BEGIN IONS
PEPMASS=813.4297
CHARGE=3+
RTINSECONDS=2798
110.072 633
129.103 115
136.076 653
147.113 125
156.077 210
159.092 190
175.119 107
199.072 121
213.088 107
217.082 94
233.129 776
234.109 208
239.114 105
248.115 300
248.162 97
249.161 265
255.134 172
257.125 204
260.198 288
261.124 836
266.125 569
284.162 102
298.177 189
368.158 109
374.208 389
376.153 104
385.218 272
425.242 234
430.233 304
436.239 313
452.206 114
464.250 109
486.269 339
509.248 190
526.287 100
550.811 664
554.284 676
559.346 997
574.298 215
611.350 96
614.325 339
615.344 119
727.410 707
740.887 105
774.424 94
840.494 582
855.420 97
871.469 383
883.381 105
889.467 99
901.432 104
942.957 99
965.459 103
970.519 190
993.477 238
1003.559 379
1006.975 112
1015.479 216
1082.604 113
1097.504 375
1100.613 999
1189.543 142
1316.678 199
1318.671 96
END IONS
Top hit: GNSLHPTVTTISEPYIIQTHTK isolated at M+1 (prob. 0.90)
Modifications: none | Formula: C108H173N29O35 | Bonds covered: 11 of 21 | Protein: Leucine-rich repeat-containing protein 4 (LRRC4, Q9HBW1) | Location: 624-645 | Observed mass: 2437.267 Da (M+1 peak)
Peaks accounted for: y9 1100.613 | y6 727.410 | y9(2+) 550.811 | Y immonium 136.076 | H immonium 110.072 | y7 840.494 | internal-PYI 374.208 | y8 1003.559 | y5 614.325 | y4 486.269 | y3 385.218 | y11 1316.678 | b5 509.248 | internal-PTV 298.177 | y1 147.113 | y1-18 129.103 | y9-18 1082.604 | y2 248.162

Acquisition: The sample comes from Homo sapiens. Fragment ions were generated by HCD.